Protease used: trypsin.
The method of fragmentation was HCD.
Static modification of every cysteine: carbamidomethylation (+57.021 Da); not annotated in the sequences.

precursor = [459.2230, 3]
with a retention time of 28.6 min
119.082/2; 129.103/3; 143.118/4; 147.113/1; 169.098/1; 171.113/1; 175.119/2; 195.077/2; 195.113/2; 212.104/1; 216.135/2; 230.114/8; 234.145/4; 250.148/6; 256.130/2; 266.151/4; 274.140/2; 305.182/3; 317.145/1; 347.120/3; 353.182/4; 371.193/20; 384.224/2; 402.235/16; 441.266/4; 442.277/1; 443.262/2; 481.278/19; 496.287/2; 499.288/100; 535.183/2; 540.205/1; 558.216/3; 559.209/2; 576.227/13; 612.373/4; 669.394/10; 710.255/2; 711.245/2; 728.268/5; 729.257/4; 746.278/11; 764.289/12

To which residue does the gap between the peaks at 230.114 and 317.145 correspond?
Between the peaks lies a gap of 87.031, matching serine (S), for which the residue mass is 87.032.

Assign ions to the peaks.
y(1) +K (147.11); y(2) +S (234.15); y(3) +A (305.18); y(4) +P (402.24); y(5) +P (499.29); y(5)^2+ (250.15); y(6) +L (612.37); y(7) +G (669.39); b(2) +TQ (230.11); b(3) +S (317.15); b(6) +SGD (576.23); b(8) +MG (764.29); y(1)-18 (129.10); y(2)-18 (216.14); y(4)-18 (384.22); y(5)-18 (481.28); b(2)-18 (212.10); b(6)-18 (558.22); b(8)-18 (746.28); internal GL-28 (143.12); internal PA (169.10); internal GL (171.11); internal PP (195.11); internal PAS (256.13); internal PPA (266.15); internal SSGD (347.12); internal PPAS (353.18)

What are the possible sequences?
TQSSGDMGLPPASK
Chance of being right: 99%

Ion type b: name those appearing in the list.
b2, b3, b6 and b8.